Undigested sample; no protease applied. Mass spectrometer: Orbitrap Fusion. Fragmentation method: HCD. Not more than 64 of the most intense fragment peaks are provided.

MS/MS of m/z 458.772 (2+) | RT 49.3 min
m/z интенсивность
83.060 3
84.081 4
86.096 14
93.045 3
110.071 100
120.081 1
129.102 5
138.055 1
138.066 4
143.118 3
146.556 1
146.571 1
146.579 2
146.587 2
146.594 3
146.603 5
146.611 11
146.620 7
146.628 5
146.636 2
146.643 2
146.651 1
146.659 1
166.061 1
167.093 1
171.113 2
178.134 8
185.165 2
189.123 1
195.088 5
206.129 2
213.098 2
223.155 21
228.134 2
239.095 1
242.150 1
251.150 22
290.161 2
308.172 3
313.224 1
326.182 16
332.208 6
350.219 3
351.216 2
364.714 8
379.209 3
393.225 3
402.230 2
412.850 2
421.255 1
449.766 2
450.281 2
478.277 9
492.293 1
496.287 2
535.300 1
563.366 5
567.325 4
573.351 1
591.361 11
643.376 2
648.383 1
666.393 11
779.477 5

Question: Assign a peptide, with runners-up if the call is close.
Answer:
- HLVAGIHGL (0.99)

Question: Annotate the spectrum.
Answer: immonium L/I at 86.096 | immonium H at 110.071 | internal-HG-CO at 167.093 | y2-H2O at 171.113 | y2 at 189.123 | internal-HG at 195.088 | a2 at 223.155 | internal-VAG at 228.134 | internal-AGI at 242.150 | b2 at 251.150 | y3-H2O at 308.172 | y3 at 326.182 | b3-H2O at 332.208 | b3 at 350.219 | b7²⁺ at 364.714 | internal-AGIH at 379.209 | b8²⁺ at 393.225 | b4 at 421.255 | prec-H2O²⁺ at 449.766 | a5 at 450.281 | b5 at 478.277 | y5 at 496.287 | a6 at 563.366 | y6 at 567.325 | b6-H2O at 573.351 | b6 at 591.361 | y7 at 666.393 | y8 at 779.477

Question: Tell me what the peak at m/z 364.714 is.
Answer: m/z 364.714, ion b7²⁺, the first 7 residues (HLVAGIH), charge 2+.